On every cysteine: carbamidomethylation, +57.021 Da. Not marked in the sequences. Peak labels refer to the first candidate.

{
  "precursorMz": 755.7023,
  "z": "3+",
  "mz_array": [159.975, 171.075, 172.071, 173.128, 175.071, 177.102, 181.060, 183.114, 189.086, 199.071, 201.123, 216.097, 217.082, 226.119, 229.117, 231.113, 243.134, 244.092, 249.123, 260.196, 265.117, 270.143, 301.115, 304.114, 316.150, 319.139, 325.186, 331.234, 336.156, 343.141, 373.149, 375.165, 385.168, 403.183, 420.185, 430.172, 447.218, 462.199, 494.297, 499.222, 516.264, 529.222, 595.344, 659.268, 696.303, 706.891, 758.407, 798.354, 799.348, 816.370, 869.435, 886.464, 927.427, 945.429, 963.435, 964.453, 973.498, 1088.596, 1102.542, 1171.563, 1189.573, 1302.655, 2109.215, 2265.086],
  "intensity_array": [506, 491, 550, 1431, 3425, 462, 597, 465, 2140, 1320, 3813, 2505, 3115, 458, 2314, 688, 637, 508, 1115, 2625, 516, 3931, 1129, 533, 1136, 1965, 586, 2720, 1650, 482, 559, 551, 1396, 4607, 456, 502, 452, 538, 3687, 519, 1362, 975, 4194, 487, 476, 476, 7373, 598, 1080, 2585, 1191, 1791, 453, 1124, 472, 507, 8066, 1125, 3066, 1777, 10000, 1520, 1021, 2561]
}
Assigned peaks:
m/z 260.196: y2 +LK
m/z 331.234: y3 +A
m/z 494.297: y4 +Y
m/z 595.344: y5 +T
m/z 758.407: y6 +Y
m/z 886.464: y7 +Q
m/z 973.498: y8 +S
m/z 1102.542: y9 +E
m/z 1189.573: y10 +S
m/z 1302.655: y11 +I
m/z 175.071: b2 +SS
m/z 403.183: b4 +ID
m/z 516.264: b5 +I
m/z 816.370: b8 +ENG
m/z 963.435: b9 +F
m/z 869.435: y7-NH3
m/z 1171.563: y10-H2O
m/z 270.143: b3-H2O
m/z 385.168: b4-H2O
m/z 798.354: b8-H2O
m/z 799.348: b8-NH3
m/z 945.429: b9-H2O
m/z 2265.086: prec
m/z 172.071: NG internal
m/z 173.128: SI-CO internal
m/z 183.114: SI-H2O internal
m/z 189.086: SE-CO internal
m/z 199.071: SE-H2O internal
m/z 201.123: SI internal
m/z 216.097: SQ internal
m/z 217.082: SE internal
m/z 229.117: ID internal
m/z 243.134: IE internal
m/z 244.092: EN internal
m/z 265.117: YT internal
m/z 301.115: ENG internal
m/z 304.114: SES internal
m/z 316.150: SID internal
m/z 319.139: NGF internal
m/z 336.156: TYA internal
Shortlist:
  SSIDIENGFISESQYTYALK, probability 99%
Modified residues: none; Elemental formula: C101H153N23O36; Theoretical neutral mass: 2264.0849 Da; Share of listed intensity explained: 87%; Cleavages seen: 14 of 19; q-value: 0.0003; Protein: Complement factor H (CFH, P08603); Taxon: Homo sapiens; Order not fixed by the main ion series: I3-D4, E6-G8, L19-K20

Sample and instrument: The sample derives from Homo sapiens. The sample: material: cerebrospinal fluid. Protein digestion was performed with trypsin. Acquired on Q Exactive. Fragment m/z values are singly charged equivalents where a charge could be assigned, and as recorded otherwise.